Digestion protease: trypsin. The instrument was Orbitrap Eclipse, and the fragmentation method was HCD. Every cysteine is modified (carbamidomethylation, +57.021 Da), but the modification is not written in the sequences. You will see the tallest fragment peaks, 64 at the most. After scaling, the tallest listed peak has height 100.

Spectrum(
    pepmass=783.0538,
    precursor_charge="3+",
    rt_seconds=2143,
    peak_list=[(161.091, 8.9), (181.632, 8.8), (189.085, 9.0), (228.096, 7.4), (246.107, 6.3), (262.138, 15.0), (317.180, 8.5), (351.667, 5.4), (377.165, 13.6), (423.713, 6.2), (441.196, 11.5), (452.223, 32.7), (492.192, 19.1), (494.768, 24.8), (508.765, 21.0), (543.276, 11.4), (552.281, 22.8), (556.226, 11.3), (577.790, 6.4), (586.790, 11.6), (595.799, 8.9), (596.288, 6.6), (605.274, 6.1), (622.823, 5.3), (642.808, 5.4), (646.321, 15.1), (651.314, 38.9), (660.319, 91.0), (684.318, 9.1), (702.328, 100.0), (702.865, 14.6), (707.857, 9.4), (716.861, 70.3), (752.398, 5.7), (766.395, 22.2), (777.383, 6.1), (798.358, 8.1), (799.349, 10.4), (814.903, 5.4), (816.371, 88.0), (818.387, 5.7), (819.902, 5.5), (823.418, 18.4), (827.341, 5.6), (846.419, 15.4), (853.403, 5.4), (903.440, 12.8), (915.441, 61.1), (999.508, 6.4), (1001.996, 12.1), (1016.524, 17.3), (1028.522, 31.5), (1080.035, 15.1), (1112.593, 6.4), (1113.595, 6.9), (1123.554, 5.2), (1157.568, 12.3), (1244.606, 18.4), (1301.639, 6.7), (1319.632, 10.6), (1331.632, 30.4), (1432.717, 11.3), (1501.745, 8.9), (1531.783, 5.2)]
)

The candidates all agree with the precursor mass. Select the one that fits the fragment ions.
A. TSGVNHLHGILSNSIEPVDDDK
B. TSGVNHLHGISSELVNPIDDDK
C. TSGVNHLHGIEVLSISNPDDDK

Answer: B, TSGVNHLHGISSELVNPIDDDK. b and y ion matches: 18 for A, 34 for B and 19 for C.

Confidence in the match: 99%
Interpreted peaks: 702.328 -> y6+ | 660.319 -> b13++ | 816.371 -> y7+ | 716.861 -> b14++ | 915.441 -> y8+ | 651.314 -> b13-H2O++ | 452.223 -> b9++ | 1028.522 -> y9+ | 1331.632 -> y12+ | 552.281 -> b11++ | 766.395 -> b15++ | 508.765 -> b10++ | 492.192 -> y4+ | 1244.606 -> y11+ | 823.418 -> b16++ | 1016.524 -> b10+ | 846.419 -> b8+ | 1080.035 -> y20++ | 262.138 -> y2+ | 377.165 -> y3+ | 903.440 -> b9+ | 1157.568 -> y10+ | 1001.996 -> y18++ | 586.790 -> b12-H2O++ | 441.196 -> internal-PIDD | 543.276 -> b11-H2O++ | 1432.717 -> b14+ | 556.226 -> internal-PIDDD | 1319.632 -> b13+ | 799.349 -> y7-NH3+ | 707.857 -> b14-H2O++ | 684.318 -> y6-H2O+ | 189.085 -> b2+ | 595.799 -> b12++ | 1501.745 -> y14+ | 161.091 -> a2+ | 798.358 -> y7-H2O+ | 228.096 -> b3-H2O+ | 999.508 -> b10-NH3+ | 246.107 -> b3+ | 423.713 -> b8++ | 777.383 -> p-NH3+++ | 605.274 -> y5+ | 819.902 -> y15++ | 351.667 -> y6++ | 814.903 -> b16-NH3++ | 1123.554 -> y21++ | 1531.783 -> b15+